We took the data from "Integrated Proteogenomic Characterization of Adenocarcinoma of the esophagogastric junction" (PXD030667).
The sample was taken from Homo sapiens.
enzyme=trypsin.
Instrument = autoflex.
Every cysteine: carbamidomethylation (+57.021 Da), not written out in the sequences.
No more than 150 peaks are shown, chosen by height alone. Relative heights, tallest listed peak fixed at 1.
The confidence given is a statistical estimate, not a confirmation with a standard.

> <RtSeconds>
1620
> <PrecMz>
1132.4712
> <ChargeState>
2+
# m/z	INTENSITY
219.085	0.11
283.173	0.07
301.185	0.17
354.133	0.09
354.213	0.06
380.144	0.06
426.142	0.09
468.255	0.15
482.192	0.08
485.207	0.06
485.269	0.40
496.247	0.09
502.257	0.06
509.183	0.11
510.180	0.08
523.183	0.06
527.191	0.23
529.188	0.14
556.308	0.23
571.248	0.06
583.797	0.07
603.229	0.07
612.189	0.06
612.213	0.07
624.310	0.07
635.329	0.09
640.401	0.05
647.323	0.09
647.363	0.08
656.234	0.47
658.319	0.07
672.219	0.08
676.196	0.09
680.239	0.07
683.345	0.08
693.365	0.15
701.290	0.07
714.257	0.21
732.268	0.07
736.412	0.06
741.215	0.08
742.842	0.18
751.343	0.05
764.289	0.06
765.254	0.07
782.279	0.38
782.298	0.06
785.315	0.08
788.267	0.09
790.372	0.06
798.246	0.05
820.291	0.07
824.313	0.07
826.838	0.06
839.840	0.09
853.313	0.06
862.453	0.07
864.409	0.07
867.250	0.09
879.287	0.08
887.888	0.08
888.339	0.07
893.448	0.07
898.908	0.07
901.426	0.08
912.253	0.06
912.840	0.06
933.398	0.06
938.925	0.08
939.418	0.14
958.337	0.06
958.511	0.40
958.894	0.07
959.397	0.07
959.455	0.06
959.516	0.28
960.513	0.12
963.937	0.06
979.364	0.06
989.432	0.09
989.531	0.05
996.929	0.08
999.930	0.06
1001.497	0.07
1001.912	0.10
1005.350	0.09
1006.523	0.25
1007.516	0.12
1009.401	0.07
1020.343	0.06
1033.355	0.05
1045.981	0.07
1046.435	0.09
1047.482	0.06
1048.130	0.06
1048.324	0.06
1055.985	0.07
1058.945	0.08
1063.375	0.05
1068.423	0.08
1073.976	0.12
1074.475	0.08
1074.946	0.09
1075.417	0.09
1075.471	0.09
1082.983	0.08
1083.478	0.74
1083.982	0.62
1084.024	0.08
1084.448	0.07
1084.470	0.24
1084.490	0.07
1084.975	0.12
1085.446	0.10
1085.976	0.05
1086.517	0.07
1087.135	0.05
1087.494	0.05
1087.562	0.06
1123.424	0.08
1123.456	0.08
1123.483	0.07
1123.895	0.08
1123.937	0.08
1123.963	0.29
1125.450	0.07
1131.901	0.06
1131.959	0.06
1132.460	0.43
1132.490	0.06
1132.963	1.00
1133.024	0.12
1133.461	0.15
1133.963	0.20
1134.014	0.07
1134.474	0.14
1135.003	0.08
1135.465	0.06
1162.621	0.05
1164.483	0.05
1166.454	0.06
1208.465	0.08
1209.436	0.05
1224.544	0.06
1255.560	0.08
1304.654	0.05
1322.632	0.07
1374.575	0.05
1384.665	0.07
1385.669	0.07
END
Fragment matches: 301.185 (y3 +PGK), 485.269 (y5 +PS), 556.308 (y6 +A), 693.365 (y7 +H), 958.511 (y10 +PPA), 1087.562 (y11 +E), 1384.665 (y14 +PAE), 426.142 (b3 +[+42.0106]-MDH), 527.191 (b4 +T), 656.234 (b5 +E), 1048.324 (b9), 283.173 (y3-H2O), 509.183 (b4-H2O), 782.279 (b7-H3PO4), 1208.465 (b11-H3PO4), 933.398 (b18-H3PO4^2+), 1020.343 (a9), 1083.478 (precursor-H3PO4^2+), 1123.456 (precursor-H2O^2+), 1123.963 (precursor-NH3^2+), 1132.460 (precursor^2+), 1083.982 (precursor-H3PO4^2+ M+1), 1132.963 (precursor^2+ M+1), 1133.461 (precursor^2+ M+2), 1133.963 (precursor^2+ M+3), 1385.669 (y14 M+1)
Likeliest peptide: [+42.0106]-MDHTEGS[+79.9663]PAEEPPAHAPSPGK
ID confidence: 0.99
Molecular formula: C92H139N26O37PS
Monoisotopic mass: 2262.9253 Da
Precursor error: +1.1 ppm
Residues the ladder does not order: M1-H3, G6-S7, P8-A9, P12-A14, P17-S18, P19-K21